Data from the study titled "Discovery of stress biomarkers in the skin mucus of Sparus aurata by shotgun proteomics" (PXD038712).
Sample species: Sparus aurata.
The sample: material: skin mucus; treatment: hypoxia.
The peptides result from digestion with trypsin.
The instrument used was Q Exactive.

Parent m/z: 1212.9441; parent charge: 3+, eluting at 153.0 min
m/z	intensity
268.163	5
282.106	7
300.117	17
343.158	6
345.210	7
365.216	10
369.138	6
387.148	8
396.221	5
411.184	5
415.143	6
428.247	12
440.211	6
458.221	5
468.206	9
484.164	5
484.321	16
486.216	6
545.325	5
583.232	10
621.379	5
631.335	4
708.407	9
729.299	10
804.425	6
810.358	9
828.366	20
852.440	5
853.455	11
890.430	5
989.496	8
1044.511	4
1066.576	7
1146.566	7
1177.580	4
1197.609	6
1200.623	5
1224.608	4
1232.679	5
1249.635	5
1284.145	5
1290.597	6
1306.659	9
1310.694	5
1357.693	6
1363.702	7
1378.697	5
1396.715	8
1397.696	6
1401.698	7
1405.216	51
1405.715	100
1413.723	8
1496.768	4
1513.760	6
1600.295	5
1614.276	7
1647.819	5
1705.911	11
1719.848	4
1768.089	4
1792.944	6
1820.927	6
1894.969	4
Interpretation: GAVDPSDSVPPTDSLLQHWDSTVTTLIQMSITPK (good)
Monoisotopic mass: 3635.8029 Da | Mass error: +2.1 ppm | Bonds covered: 9 of 33 | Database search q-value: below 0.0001 | Species: Sparus aurata | Measured neutral mass: 3635.810 Da | Residues the ladder does not order: G1-D4, S6-S8, P10-H18, W19-V23, T24-I27, Q28-M29, S30-I31, T32-K34
Fragment annotation:
- 345.210: y3
- 545.325: y5
- 804.425: y7
- 1232.679: y11
- 1820.927: y16
- 1405.216: y25^2
- 1647.819: y30^2
- 343.158: b4
- 440.211: b5
- 729.299: b8
- 828.366: b9
- 810.358: b9-H2O
- 282.106: internal DPS-H2O
- 300.117: internal DPS
- 387.148: internal PSDS
- 411.184: internal PPTD
- 415.143: internal DPSD
- 486.216: internal PSDSV
- 1405.715: y25^2 M+1